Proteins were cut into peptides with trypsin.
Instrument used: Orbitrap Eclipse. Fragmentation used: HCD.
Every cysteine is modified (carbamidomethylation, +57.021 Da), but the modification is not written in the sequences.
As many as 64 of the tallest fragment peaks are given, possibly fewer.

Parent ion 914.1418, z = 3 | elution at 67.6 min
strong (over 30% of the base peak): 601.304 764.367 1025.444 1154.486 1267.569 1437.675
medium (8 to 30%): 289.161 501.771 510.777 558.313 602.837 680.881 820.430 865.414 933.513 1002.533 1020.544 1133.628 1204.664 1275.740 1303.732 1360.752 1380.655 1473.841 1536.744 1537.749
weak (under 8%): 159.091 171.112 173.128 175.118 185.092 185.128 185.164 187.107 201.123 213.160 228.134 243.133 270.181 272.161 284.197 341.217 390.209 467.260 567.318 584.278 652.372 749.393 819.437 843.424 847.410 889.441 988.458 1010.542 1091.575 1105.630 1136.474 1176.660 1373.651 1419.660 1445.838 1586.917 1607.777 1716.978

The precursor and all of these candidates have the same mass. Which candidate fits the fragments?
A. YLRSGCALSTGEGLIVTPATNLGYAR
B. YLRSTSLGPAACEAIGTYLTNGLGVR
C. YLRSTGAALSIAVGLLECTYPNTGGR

C. Tally of matched b and y ions: 4 for A, 1 for B and 29 for C.

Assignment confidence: 99%
Fragment ions:
* 171.112 = AV internal
* 173.128 = LS-CO internal
* 175.118 = y1
* 185.128 = AL internal
* 201.123 = LS internal
* 228.134 = AVG internal
* 243.133 = LE internal
* 270.181 = VGL internal
* 272.161 = ALS internal
* 284.197 = IAV internal
* 289.161 = y3
* 341.217 = IAVG internal
* 390.209 = y4
* 467.260 = b9²⁺
* 501.771 = b10-H2O²⁺
* 510.777 = b10²⁺
* 558.313 = b11-H2O²⁺
* 567.318 = b11²⁺
* 584.278 = y6-NH3
* 601.304 = y6
* 602.837 = b12²⁺
* 652.372 = b13²⁺
* 680.881 = b14²⁺
* 749.393 = b7
* 764.367 = y7
* 820.430 = b8
* 847.410 = y8-H2O
* 865.414 = y8
* 933.513 = b9
* 1002.533 = b10-H2O
* 1020.544 = b10
* 1025.444 = y9
* 1105.630 = a11
* 1133.628 = b11
* 1136.474 = y10-H2O
* 1154.486 = y10
* 1204.664 = b12
* 1267.569 = y11
* 1275.740 = a13
* 1303.732 = b13
* 1360.752 = b14
* 1380.655 = y12
* 1419.660 = y13-H2O
* 1437.675 = y13
* 1445.838 = a15
* 1473.841 = b15
* 1536.744 = y14
* 1537.749 = y14 M+1
* 1586.917 = b16
* 1607.777 = y15